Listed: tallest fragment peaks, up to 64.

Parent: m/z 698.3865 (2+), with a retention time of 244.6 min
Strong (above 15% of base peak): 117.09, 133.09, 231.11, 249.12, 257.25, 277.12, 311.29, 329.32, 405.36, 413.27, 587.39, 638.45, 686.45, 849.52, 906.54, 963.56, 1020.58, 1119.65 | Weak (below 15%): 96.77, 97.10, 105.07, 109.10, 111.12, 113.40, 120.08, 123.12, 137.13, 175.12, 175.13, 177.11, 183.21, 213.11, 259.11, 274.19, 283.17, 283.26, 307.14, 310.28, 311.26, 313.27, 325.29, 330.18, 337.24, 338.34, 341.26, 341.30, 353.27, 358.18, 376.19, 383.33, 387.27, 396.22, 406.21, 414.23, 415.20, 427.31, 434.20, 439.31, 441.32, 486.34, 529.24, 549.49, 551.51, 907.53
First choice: EFVGGGYVTVLVR [secure]
Elemental formula: C65H102N16O18 | Calculated monoisotopic mass: 1394.7558 Da | Matched intensity: 49% | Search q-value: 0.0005 | Observed mass: 1394.758 Da | Order not shown by the fragments: E1-F2
Explained peaks: 120.08 (immonium F), 175.12 (y(1)+), 249.12 (a(2)+), 259.11 (b(2)-H2O+), 274.19 (y(2)+), 277.12 (b(2)+), 358.18 (b(3)-H2O+), 376.19 (b(3)+), 387.27 (y(3)+), 415.20 (b(4)-H2O+), 486.34 (y(4)+), 529.24 (b(6)-H2O+), 587.39 (y(5)+), 686.45 (y(6)+), 849.52 (y(7)+), 906.54 (y(8)+), 963.56 (y(9)+), 1020.58 (y(10)+), 1119.65 (y(11)+)

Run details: The peptides come from proteins digested with trypsin. Instrument: Q Exactive, HCD.